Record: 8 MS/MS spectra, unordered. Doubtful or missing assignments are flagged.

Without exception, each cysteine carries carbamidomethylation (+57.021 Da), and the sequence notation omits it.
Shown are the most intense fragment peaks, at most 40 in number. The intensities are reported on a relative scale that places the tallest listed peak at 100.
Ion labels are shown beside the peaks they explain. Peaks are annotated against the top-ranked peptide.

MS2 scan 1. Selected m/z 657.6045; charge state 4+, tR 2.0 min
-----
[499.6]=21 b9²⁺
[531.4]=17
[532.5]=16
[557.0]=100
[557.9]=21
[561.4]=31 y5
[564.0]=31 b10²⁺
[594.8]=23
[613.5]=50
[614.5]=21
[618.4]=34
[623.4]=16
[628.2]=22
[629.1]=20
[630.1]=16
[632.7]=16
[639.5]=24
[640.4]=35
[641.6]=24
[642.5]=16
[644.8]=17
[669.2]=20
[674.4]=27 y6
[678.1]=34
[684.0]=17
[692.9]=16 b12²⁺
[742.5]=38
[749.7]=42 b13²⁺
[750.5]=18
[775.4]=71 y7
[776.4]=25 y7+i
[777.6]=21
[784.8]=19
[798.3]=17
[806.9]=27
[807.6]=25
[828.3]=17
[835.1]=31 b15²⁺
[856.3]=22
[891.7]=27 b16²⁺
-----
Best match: LKAN(deam)EVDLLEEELGNLATLTDVVK
Probability correct: 80%
Other contenders: anything else, 20%

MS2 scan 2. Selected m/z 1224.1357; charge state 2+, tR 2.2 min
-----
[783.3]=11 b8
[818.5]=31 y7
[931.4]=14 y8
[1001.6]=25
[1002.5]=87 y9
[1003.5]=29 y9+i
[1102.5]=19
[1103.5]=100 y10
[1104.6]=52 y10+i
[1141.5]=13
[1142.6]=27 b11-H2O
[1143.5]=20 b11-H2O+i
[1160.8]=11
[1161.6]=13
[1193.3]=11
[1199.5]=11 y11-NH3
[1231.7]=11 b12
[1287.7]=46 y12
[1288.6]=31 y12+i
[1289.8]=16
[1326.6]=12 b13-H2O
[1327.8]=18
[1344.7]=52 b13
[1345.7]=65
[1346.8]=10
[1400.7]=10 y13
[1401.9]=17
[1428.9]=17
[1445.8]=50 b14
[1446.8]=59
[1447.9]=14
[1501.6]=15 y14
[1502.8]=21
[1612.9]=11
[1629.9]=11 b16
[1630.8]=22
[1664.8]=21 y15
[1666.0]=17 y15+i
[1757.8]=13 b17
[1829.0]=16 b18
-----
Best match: GALVDDIVYTIALTAIQASQ(deam)QQQ
Probability correct: 30%
Other contenders: GALVDDIVYTIALTAIQASQQ(deam)QQ, 30%; GALVDDIVYTIALTAIQASQQQ(deam)Q, 25%; GALVDDIVYTIALTAIQASQQQQ(deam), 10%
These differ only in where the modification sits.

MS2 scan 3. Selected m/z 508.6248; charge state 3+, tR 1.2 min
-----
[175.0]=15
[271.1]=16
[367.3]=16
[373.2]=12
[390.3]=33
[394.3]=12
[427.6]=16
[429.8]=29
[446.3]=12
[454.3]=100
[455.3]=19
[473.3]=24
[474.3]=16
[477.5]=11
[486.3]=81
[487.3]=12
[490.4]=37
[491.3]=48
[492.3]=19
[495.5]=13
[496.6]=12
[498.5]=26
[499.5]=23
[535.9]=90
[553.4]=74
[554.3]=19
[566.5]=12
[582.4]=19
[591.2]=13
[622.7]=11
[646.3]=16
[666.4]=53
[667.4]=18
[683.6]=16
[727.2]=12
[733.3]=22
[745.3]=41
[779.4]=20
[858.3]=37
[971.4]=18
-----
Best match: unknown

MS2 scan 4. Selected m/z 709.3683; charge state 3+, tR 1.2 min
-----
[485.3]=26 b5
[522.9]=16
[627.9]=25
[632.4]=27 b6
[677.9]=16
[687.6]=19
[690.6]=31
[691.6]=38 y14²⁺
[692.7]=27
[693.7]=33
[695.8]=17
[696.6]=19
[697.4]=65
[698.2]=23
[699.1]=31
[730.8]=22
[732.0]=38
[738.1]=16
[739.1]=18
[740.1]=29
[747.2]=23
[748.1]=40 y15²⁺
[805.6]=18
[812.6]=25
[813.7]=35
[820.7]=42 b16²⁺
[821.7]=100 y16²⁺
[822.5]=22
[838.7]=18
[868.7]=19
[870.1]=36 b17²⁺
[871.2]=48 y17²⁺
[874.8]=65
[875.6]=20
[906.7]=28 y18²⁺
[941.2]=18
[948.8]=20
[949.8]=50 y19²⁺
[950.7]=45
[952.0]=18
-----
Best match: LNSAVFP(ox)SAQGGPLM(ox)HVIAGK
Probability correct: 10%
Other contenders: LNSAVFPSAQGGP(ox)LM(ox)HVIAGK, 10%; LNSAVFPSAQGGPLM(ox)H(ox)VIAGK, 10%; anything else, 70%
These differ only in where the modification sits.

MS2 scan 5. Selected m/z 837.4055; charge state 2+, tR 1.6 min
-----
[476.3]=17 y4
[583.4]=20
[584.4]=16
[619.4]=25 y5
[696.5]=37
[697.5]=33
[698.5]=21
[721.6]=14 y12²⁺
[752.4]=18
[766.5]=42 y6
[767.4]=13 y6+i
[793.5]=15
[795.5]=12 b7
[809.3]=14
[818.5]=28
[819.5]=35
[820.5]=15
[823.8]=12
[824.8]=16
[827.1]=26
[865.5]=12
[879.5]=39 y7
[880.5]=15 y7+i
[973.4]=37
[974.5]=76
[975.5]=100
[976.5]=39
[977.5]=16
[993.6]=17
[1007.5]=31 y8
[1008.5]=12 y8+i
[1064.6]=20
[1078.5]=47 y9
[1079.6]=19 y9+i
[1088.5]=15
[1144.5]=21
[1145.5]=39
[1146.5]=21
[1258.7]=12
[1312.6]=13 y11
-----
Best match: MTESFAQLFE(me)ESLK
Probability correct: 80%
Other contenders: MTESFAQLFEE(me)SLK, 10%
These differ only in where the modification sits.

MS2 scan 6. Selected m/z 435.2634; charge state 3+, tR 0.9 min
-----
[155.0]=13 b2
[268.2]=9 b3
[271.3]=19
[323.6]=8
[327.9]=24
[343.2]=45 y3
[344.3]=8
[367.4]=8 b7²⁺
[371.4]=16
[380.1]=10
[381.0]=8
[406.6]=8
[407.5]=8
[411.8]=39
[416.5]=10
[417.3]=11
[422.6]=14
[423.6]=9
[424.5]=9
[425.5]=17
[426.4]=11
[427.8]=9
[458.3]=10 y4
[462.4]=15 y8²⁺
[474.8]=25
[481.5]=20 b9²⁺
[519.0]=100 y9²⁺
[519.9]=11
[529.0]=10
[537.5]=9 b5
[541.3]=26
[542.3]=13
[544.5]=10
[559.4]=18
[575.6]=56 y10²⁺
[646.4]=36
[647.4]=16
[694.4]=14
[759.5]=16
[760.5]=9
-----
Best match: (+26)-AGIIRPVLDPAR
Probability correct: 85%
Other contenders: anything else, 15%
Share of listed intensity explained: 39% | Cleavages seen: 7 of 11

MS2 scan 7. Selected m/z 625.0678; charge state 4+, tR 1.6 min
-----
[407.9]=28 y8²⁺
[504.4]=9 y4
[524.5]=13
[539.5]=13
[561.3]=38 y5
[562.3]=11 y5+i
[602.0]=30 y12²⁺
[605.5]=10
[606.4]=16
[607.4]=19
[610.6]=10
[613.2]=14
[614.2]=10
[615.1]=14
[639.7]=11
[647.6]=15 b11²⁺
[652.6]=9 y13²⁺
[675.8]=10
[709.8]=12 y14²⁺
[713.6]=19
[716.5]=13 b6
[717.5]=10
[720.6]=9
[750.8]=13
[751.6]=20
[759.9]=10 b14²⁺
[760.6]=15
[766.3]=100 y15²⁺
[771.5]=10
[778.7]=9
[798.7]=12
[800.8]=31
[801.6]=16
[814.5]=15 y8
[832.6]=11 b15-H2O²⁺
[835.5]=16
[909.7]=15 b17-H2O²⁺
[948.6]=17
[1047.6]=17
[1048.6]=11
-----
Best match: FNMPIITFIDTPGAYPGVGAEER via the M+2 peak
Probability correct: 90%
Other contenders: n/a
Share of listed intensity explained: 47% | Cleavages seen: 9 of 22

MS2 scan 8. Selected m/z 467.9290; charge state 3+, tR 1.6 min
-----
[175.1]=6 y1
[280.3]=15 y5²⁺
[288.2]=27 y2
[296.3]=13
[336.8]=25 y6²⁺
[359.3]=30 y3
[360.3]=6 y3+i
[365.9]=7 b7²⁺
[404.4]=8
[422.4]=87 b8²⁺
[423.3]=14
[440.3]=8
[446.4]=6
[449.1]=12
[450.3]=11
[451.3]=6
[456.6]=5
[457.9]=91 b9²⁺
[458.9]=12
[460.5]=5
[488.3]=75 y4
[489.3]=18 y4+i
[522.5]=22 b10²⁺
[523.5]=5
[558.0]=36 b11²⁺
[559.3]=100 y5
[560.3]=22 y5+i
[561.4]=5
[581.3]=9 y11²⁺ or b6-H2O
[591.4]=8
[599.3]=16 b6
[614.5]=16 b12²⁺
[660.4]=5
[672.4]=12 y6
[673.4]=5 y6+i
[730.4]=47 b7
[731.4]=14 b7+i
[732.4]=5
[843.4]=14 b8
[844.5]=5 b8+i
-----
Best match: (+26)-TLTLSGMLAEAIR
Probability correct: 65%
Other contenders: anything else, 35%

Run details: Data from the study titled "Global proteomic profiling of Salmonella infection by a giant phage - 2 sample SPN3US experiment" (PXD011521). Digestion enzyme: trypsin. Data acquired on LTQ Orbitrap Velos. MS2 resolution: low (0.5 m/z tolerance).